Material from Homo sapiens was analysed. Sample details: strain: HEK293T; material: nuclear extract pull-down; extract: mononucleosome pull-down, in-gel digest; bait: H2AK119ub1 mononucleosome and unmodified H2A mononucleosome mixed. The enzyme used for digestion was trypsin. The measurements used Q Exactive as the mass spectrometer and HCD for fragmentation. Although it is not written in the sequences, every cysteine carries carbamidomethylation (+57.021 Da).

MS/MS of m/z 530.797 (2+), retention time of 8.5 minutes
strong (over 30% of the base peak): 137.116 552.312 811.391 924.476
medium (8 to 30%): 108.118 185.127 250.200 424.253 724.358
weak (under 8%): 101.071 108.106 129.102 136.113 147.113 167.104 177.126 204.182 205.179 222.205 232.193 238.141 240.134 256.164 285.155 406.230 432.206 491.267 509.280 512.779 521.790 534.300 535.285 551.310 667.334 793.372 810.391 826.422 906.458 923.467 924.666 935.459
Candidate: K[+8.0142]LSGDQPAAR[+10.0083]
Confidence in the match: confident, 99%
Modified residues: a heavy SILAC label on K1 and a heavy SILAC label on R10
Elemental formula: C31[13C]12H75N9[15N]6O15
Monoisotopic mass: 1059.5792 Da
Matched intensity: 55%
Bonds covered: 8 of 9
Source protein: Treacle protein (TCOF1, Q13428)
Species: Homo sapiens
Residues whose order the peaks leave open: P7-A8
Matched peaks: 101.071 -> imm Q, 185.127 -> y1, 222.205 -> a2, 240.134 -> internal PAA, 250.200 -> b2, 256.164 -> y2, 424.253 -> y4, 491.267 -> b5-H2O, 509.280 -> b5, 521.790 -> prec-H2O²⁺, 535.285 -> y5-NH3, 552.312 -> y5, 667.334 -> y6, 724.358 -> y7, 811.391 -> y8, 906.458 -> y9-H2O, 924.476 -> y9